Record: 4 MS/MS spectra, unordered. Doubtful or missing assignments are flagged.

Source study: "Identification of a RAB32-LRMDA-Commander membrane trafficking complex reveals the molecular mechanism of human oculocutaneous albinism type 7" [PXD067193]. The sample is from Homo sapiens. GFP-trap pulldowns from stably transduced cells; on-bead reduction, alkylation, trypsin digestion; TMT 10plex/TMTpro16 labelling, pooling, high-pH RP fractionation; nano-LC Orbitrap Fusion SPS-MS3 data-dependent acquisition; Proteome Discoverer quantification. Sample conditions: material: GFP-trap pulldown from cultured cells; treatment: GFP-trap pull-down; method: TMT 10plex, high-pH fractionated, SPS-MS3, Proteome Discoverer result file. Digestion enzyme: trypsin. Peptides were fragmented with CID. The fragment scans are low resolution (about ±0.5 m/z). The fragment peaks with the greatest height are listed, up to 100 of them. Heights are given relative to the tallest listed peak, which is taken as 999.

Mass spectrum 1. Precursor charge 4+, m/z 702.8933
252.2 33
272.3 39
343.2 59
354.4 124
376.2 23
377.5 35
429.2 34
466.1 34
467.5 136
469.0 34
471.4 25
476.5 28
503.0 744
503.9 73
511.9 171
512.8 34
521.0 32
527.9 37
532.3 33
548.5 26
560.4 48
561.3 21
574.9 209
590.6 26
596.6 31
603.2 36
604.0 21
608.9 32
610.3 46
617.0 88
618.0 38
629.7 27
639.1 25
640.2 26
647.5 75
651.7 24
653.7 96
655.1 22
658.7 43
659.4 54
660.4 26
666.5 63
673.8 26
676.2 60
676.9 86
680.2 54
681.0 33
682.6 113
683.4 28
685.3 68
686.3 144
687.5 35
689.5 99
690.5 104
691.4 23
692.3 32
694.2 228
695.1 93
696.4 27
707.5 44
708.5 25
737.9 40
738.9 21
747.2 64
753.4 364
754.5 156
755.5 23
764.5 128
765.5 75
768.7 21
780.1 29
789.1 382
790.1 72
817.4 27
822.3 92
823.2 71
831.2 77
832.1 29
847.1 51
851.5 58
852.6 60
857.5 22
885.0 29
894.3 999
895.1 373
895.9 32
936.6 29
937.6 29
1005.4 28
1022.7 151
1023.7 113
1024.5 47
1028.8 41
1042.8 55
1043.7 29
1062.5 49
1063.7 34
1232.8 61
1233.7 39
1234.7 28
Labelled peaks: y2 +PR = 272.3; y7 = 707.5; y7^2 = 354.4; y8 +G = 764.5; y9 +S = 851.5; y12^2 +PEA = 574.9; y16^2 = 789.1; y18^2 +PL = 894.3; b4 = 682.6; b5 +A = 753.4; b8 +PTA = 1022.7; b8^2 = 511.9; b10 +PL = 1232.8; b10^2 = 617.0; y7-H2O = 689.5; y7-NH3 = 690.5; b4 13C = 683.4; y7-NH3 13C = 691.4; y7 13C = 708.5; b5 13C = 754.5; y8 13C = 765.5; b8 13C = 1023.7
Leading candidate: [+229.1629]-LPELAPTAPLPYPAPEASGPPAVAPR - 90%
Mods: a TMT 6/10/11-plex tag on the N-terminus | Chemical formula: C128[13C]4H207N30[15N]O36 | Precursor error: +0.6 ppm | Taxon: Homo sapiens | Precursor neutral mass: 2807.544 Da

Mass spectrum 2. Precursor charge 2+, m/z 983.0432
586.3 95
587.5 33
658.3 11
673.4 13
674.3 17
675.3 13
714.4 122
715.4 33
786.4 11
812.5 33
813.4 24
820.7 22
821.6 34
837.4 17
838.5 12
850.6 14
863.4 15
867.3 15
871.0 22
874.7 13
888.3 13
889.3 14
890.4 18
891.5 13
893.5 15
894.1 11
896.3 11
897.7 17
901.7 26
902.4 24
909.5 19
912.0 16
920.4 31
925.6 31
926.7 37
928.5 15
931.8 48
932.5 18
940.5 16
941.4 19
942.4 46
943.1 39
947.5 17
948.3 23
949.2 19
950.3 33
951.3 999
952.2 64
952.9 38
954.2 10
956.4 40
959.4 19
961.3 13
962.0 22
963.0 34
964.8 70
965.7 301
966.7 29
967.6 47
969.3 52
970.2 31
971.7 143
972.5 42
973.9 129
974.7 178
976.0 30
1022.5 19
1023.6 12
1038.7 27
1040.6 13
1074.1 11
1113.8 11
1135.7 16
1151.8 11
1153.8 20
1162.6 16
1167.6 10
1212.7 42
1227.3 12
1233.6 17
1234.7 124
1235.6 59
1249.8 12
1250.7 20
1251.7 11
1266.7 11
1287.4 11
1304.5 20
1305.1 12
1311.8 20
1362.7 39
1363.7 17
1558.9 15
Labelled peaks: b6 = 812.5; b7 +L = 925.6; b8 +L = 1038.7; prec-H2O^2 = 973.9
Leading candidate: [+229.1629]-LGNNALLLNSVM[+15.9949]SAFR - 90%
Mods: a TMT 6/10/11-plex tag on the N-terminus and oxidation on M12 | Chemical formula: C83[13C]4H146N23[15N]O25S | Precursor error: +0.1 ppm | Taxon: Homo sapiens | Precursor neutral mass: 1964.072 Da

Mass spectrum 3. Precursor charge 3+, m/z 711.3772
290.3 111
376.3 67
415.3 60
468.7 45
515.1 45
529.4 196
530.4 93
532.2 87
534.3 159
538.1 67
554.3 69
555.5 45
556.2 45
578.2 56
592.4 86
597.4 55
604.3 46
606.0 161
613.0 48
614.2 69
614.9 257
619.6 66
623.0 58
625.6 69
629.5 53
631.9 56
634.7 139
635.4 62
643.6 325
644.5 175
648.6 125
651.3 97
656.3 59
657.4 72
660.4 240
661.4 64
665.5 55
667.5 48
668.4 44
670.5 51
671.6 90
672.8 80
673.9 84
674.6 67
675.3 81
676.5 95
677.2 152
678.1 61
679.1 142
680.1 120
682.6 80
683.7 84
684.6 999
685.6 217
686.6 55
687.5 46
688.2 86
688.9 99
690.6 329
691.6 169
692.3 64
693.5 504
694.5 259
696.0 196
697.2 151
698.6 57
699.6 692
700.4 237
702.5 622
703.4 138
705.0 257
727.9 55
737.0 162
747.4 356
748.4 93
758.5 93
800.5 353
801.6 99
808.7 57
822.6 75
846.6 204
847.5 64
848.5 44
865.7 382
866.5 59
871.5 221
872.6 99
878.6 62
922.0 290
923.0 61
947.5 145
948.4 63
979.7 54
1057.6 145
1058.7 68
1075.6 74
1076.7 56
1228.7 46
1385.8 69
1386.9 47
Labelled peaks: y2 +DR = 290.3; y4 +EL = 532.2; y5 +Q = 660.4; y6 +S = 747.4; y7 +V = 846.6; y8 +T = 947.5; y9 +Q = 1075.6; y11^2 +LW = 688.2; b4 = 629.5; b5 +E = 758.5; b6 +L = 871.5; b7 +W = 1057.6; b9^2 +QT = 643.6; b10 +V = 1385.8; b10^2 = 693.5; b11^2 +S = 737.0; b13^2 +QE = 865.7; b14^2 +L = 922.0; b15^2 +D = 979.7; b10-H2O^2 = 684.6; y9-H2O^2 or b7^2 = 529.4; y5 13C = 661.4; y6 13C = 748.4; y7 13C = 847.5; b6 13C = 872.6; y8 13C = 948.4; b7 13C = 1058.7; y9 13C = 1076.7; b10 13C = 1386.9
Leading candidate: [+229.1629]-TQAVELWQTVSQELDR - 99%
Mods: a TMT 6/10/11-plex tag on the N-terminus | Chemical formula: C90[13C]4H151N24[15N]O31 | Precursor error: -0.7 ppm | Taxon: Homo sapiens | Precursor neutral mass: 2131.110 Da

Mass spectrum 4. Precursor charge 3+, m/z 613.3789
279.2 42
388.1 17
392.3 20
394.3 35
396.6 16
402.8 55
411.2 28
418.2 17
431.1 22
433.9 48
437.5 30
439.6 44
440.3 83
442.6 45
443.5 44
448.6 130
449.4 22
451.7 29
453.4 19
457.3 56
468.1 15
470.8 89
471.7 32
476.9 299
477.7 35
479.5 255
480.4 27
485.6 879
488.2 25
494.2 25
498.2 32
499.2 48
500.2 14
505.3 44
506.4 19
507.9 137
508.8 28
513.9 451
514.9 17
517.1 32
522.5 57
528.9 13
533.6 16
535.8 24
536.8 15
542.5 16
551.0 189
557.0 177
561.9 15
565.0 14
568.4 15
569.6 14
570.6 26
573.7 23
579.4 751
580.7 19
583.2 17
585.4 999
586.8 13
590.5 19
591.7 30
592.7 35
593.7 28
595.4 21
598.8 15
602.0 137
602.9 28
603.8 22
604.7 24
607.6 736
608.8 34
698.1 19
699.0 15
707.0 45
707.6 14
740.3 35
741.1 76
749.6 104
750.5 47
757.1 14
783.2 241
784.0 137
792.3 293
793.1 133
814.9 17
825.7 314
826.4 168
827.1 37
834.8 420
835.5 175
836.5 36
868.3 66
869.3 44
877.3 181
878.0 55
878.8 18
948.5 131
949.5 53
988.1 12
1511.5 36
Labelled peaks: no ion series assigned
Leading candidate: none found
Precursor neutral mass: 1837.115 Da